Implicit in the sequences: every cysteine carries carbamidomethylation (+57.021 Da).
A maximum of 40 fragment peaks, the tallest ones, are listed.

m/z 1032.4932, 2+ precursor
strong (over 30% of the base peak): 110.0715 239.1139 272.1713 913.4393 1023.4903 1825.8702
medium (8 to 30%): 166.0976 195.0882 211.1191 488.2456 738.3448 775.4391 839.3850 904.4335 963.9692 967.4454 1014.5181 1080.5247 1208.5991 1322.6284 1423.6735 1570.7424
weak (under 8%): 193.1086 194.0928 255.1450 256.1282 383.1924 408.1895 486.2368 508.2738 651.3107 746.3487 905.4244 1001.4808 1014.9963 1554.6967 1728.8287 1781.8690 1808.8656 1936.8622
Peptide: HTPGTFTNQLQTSYSEPR (0.99)
Modified residues: none
Elemental formula: C89H134N26O31
Calculated mass: 2062.9708 Da
Explained intensity: 82%
Precursor neutral mass: 2062.972 Da
Stretches of unproven order: G4-T5, S15-E16, P17-R18
Ion assignments: 272.17 -> y2, 488.25 -> y4, 651.31 -> y5, 738.34 -> y6, 839.39 -> y7, 967.45 -> y8, 1080.52 -> y9, 1208.60 -> y10, 1322.63 -> y11, 1423.67 -> y12, 1570.74 -> y13, 1728.83 -> y15, 1825.87 -> y16, 913.44 -> y16^2, 963.97 -> y17^2, 239.11 -> b2, 255.15 -> y2-NH3, 1808.87 -> y16-NH3, 904.43 -> y16-H2O^2, 211.12 -> a2, 1023.49 -> precursor-H2O^2, 256.13 -> internal TPG, 110.07 -> Imm-H

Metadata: The sample comes from Solanum lycopersicum. The sample: strain: Micro-Tom; material: stamens from 10 mm floral buds. Protein cleavage by trypsin. Recorded on Q Exactive.